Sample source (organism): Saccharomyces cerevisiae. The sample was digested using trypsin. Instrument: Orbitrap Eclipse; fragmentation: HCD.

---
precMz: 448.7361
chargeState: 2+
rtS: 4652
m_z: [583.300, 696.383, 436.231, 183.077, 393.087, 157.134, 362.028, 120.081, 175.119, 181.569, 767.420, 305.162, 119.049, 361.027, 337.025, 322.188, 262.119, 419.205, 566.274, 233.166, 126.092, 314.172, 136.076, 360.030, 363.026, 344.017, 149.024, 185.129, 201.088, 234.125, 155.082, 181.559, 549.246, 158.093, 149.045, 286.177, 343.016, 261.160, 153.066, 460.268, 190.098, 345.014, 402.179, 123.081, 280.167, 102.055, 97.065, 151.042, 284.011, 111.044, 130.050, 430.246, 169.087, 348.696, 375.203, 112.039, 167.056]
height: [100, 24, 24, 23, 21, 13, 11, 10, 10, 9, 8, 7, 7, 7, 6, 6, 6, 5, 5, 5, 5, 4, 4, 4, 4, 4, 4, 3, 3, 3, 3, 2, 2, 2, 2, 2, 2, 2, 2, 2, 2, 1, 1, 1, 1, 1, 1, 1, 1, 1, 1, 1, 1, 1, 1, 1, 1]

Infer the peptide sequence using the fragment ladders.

A precursor at m/z 448.7361 with charge 2+ means a neutral mass of 895.458 Da.

The y ladder begins at 19.018 (water plus a proton) and is read from the C-terminus:
y1 175.119: +156.101 = R
y2 322.188: +147.069 = F
y3 436.231: +114.043 = N
y4 583.300: +147.069 = F
y5 696.383: +113.083 = L/I
y6 767.420: +71.037 = A
MH+ minus the last y ion: 129.04 = possibly E

Stepping through the b ions from the N-terminus, beginning from a proton (1.007):
b1 130.050: +129.043 = possibly E
b2 201.088: +71.038 = A
b3 314.172: +113.084 = L/I

What the steps support is (129.043 Da)ALFNFR; they leave the rest open. L is written for L/I.

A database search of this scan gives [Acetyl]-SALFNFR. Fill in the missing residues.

- [Acetyl]-S: calculated 129.043, observed 129.043
Total: 895.455 Da calculated, 895.458 Da from the precursor.

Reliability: very high, 99%
Ions assigned: 175.119 [y1], 322.188 [y2], 436.231 [y3], 583.300 [y4], 696.383 [y5], 348.696 [y5^2+], 767.420 [y6], 130.050 [b1], 201.088 [b2], 314.172 [b3], 158.093 [y1-NH3], 305.162 [y2-NH3], 419.205 [y3-NH3], 566.274 [y4-NH3], 183.077 [b2-H2O], 102.055 [a1], 286.177 [a3], 157.134 [int(AL-CO)], 185.129 [int(AL)], 233.166 [int(LF-CO)], 234.125 [int(FN-CO)], 261.160 [int(LF)], 262.119 [int(FN)], 375.203 [int(LFN)], 120.081 [F immonium]